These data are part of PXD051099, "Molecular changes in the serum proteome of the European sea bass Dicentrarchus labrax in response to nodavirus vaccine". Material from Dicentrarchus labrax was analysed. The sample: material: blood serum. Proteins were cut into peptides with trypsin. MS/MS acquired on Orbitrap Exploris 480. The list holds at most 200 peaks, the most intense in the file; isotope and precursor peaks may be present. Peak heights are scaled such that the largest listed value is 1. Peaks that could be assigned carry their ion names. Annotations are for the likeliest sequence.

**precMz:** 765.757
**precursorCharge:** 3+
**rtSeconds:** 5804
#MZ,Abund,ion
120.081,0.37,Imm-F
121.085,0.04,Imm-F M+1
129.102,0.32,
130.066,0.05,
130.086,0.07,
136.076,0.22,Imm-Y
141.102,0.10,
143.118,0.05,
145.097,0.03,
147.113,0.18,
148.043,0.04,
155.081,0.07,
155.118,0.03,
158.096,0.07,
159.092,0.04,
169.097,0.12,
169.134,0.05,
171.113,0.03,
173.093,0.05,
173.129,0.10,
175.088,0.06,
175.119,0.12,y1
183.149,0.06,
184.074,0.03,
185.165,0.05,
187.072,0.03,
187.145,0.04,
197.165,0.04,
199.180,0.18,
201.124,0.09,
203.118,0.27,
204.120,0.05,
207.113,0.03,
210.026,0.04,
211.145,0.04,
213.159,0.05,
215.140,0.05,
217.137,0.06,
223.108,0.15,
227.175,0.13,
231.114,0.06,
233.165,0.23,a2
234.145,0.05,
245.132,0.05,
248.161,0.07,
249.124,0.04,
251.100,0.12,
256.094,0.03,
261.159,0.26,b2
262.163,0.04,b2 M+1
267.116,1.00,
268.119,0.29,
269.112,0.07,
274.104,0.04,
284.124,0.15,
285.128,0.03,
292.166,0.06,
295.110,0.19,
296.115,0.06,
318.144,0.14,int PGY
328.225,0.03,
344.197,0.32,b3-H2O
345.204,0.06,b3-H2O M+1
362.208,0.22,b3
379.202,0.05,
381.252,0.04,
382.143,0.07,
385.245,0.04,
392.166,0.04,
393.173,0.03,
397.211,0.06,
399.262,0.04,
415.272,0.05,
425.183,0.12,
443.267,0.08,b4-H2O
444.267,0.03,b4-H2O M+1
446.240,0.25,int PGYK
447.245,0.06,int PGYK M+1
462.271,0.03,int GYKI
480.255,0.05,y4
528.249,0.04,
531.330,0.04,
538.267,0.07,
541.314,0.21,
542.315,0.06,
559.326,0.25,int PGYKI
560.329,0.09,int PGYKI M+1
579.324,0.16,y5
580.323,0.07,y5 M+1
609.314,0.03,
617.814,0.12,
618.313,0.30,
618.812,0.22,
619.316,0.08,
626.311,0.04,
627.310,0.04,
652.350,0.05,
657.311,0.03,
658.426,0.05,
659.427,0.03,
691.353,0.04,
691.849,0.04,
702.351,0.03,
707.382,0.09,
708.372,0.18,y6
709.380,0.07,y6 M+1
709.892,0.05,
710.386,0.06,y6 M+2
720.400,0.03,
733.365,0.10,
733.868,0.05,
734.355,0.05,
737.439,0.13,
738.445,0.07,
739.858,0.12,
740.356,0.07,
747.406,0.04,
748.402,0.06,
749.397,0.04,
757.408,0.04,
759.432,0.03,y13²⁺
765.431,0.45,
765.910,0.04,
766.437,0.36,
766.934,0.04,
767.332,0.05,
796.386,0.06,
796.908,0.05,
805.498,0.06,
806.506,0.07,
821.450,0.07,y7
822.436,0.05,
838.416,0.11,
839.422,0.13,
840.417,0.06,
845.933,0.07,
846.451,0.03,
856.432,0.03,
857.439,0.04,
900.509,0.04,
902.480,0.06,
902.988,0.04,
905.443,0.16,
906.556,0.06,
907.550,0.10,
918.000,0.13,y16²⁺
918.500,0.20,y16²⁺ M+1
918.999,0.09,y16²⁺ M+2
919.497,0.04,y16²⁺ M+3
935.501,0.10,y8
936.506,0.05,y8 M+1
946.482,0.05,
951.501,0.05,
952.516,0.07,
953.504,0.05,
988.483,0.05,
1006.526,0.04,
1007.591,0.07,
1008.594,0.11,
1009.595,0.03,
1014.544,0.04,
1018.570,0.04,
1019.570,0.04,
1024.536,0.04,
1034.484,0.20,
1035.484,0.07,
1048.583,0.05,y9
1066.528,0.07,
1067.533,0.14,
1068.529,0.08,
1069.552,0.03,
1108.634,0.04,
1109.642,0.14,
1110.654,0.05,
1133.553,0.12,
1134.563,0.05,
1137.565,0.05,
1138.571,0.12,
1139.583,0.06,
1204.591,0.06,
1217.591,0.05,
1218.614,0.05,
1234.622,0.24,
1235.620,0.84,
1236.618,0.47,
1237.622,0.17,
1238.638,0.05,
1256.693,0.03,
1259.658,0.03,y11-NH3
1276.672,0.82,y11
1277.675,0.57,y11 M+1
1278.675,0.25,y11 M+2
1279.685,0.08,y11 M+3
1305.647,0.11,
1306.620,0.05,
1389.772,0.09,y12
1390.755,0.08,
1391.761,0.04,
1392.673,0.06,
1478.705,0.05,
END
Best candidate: IFTVPGYKIPMLNIEVSAFR
Conf.: confident
Chemical formula: C109H171N25O27S
Monoisotopic mass: 2294.2497 Da
Bonds covered: 13 of 19
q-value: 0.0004
Protein's organism: Dicentrarchus labrax
Measured neutral mass: 2294.249 Da
Stretches of unproven order: I1-F2, P5-Y7, P10-M11, S17-F19
Another precursor seems to contribute: M(ox)FPADLMQSLMTK [z=2] - y1 = 147.113, y2 = 248.161, b2 = 295.110, y3 = 379.202, b3 = 392.166, y7 = 838.416, y8 = 951.501, y9 = 1066.528, y10 = 1137.565, y11 = 1234.622